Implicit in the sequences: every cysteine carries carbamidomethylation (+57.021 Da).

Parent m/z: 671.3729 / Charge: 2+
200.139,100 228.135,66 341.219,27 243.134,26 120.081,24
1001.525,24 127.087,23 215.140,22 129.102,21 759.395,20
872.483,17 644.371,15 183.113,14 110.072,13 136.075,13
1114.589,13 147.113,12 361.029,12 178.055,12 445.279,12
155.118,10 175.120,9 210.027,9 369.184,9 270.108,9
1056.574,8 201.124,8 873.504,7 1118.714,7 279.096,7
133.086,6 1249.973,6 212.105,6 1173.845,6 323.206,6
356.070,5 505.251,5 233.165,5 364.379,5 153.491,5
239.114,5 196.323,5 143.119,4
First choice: NLLEIDAQNLAK
Certainty: 99%
Mods: none
Calculated mass: 1340.7300 Da
Precursor error: +0.9 ppm
Backbone bonds with an ion: 7 of 11
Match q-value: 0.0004
Observed mass: 1340.731 Da
Order not fixed by the main ion series: N1-L2, A7-Q8, N9-A11
Ion assignments:
  129.102 y1-H2O
  147.113 y1
  200.139 a2
  201.124 y2-NH3
  215.140 internal LE-CO
  228.135 b2
  243.134 internal LE
  323.206 b3-H2O
  341.219 b3
  445.279 y4
  644.371 y6
  759.395 y7
  872.483 y8
  1001.525 y9

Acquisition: Proteins were digested with trypsin. Instrument for these spectra: Orbitrap Fusion. Note that fragments of known charge are reported as if singly charged.